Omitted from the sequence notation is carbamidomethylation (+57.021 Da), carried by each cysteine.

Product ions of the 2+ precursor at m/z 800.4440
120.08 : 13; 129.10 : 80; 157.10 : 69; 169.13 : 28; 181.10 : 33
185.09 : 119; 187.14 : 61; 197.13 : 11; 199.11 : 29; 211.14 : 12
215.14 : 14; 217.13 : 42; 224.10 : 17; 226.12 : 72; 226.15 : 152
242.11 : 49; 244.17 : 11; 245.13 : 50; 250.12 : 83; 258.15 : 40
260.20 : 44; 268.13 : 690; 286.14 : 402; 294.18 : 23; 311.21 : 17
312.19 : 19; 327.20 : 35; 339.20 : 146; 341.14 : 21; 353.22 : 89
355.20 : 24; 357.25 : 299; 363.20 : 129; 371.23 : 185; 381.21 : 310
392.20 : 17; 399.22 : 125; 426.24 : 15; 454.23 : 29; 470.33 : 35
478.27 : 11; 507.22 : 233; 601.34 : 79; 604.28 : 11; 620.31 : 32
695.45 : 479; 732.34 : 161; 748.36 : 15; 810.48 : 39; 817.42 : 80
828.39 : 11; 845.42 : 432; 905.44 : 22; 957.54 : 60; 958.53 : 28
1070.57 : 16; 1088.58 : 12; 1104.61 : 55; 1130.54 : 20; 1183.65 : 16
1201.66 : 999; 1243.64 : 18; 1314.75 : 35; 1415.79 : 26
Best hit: SPTIPFFDPQIPKL (near certain)
Matched intensity: 82%
Protein: Beta-casein (CSN2, P05814)
Residues: 120-133
Precursor neutral mass: 1598.873 Da
Residues whose order the peaks leave open: S1-P2, P9-Q10, K13-L14
Explained peaks:
ion	m/z
F immonium	120.08
a2	157.10
int. PT-18	181.10
b2	185.09
int. TI-28	187.14
int. TI-18	197.13
int. PT	199.11
int. IP	211.14
int. TI	215.14
int. PF-28	217.13
int. PQ	226.12
int. PK	226.15
int. PF	245.13
a3	258.15
y2	260.20
b3-18	268.13
b3	286.14
int. PTI-18	294.18
int. PTI	312.19
int. PQI	339.20
int. DPQ	341.14
y3	357.25
a4	371.23
b4-18	381.21
int. PFF	392.20
b4	399.22
int. DPQI	454.23
y4	470.33
b5-18	478.27
int. PFFD	507.22
y10(2+)	601.34
int. PFFDP	604.28
y6	695.45
int. PFFDPQ	732.34
y7	810.48
b8	905.44
y8	957.54
y9	1104.61
b10	1130.54
y10-18	1183.65
y10	1201.66
b11	1243.64
y11	1314.75
y12	1415.79

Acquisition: The sample was taken from Homo sapiens. For these spectra the fragmentation method was HCD.